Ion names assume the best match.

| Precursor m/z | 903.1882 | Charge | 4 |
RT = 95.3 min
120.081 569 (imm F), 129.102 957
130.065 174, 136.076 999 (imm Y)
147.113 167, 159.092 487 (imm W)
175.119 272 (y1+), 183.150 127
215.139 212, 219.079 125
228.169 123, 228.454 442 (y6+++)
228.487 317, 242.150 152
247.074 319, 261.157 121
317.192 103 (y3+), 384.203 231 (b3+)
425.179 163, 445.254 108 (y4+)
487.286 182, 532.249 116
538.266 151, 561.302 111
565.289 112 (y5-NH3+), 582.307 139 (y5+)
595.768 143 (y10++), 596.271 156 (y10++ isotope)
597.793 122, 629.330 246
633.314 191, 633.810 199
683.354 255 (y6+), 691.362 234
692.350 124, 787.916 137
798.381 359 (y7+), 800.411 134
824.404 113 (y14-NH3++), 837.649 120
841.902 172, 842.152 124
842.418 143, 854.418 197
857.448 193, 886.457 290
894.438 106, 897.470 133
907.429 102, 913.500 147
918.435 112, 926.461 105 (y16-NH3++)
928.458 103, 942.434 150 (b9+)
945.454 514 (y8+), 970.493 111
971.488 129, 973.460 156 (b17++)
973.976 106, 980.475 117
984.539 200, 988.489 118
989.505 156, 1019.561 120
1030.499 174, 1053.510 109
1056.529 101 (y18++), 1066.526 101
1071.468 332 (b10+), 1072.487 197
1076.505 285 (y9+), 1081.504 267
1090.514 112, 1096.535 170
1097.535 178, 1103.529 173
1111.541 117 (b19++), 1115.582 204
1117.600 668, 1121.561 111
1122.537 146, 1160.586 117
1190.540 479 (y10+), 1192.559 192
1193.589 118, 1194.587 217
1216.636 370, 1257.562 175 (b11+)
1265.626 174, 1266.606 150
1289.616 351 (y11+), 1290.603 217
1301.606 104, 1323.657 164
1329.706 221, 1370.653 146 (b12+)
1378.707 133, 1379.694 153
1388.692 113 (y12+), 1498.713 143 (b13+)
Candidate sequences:
- VFHGADSDIEWLQKDFGLYVVNMFDTHQAAR [0.99]
Mods: none
Formula: C164H237N43O48S
Mass error: +2.5 ppm
Matched intensity: 37%
Cleavages seen: 18 of 30
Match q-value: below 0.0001
Species: Homo sapiens
Neutral mass: 3608.724 Da

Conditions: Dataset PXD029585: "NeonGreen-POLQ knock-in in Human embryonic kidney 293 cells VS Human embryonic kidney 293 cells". Taxonomy: Homo sapiens. The sample: strain: HEK-293T; material: nuclear extract; extract: mNeonGreen-Trap immunoprecipitation. Cleaved with trypsin. The fragmentation method was HCD, and the measurements were made on Orbitrap Exploris 480.